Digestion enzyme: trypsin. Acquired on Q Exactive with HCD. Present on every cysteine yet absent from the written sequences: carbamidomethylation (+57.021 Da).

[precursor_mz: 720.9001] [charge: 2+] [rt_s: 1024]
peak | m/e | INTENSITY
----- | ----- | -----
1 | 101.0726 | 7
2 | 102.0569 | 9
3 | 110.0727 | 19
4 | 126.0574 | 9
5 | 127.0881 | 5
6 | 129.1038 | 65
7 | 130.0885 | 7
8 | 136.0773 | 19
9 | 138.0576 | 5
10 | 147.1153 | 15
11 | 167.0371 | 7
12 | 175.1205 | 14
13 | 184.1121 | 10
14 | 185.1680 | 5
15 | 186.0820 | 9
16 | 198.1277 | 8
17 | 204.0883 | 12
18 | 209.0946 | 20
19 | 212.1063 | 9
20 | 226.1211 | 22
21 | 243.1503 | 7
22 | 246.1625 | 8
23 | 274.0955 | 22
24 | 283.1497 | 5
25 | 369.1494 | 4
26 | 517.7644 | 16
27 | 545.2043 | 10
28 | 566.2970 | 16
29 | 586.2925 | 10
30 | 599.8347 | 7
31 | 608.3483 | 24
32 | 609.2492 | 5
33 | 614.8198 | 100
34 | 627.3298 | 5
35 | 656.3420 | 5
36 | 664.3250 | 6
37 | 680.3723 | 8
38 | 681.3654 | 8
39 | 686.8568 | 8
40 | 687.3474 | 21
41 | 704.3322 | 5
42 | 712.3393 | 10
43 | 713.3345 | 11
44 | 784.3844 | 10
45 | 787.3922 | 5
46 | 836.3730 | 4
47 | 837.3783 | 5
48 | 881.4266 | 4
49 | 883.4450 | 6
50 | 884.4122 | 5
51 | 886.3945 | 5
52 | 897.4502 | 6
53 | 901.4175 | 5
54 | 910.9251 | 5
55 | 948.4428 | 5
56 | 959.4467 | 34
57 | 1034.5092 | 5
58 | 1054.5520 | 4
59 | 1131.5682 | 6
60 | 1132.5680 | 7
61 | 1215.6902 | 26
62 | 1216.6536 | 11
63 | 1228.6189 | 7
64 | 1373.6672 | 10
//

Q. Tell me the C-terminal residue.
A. Arginine, written R.

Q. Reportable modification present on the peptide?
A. The answer is no.

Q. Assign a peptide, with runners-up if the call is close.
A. IVPPHLAHGESGAR (secure)

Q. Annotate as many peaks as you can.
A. 102.06 imm(E) | 110.07 imm(H) | 175.12 y_1 | 185.17 a_2 | 517.76 y_10++ | 566.30 y_11++ | 614.82 y_12++ | 713.33 y_7 | 784.38 y_8 | 897.45 y_9 | 1034.51 y_10 | 1131.57 y_11 | 1132.57 y_11 13C | 1228.62 y_12

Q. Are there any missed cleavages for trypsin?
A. It has none.

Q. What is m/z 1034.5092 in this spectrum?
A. The peak at m/z 1034.5092 is assigned to y_10, which represents the last 10 residues (HLAHGESGAR), charge 1+.

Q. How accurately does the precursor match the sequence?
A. The theoretical m/z is 720.8889, which gives an error of +15.5 ppm.

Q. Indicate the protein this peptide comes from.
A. Peptidyl-prolyl cis-trans isomerase FKBP10 (FKBP10, Q96AY3), residues 455 to 468.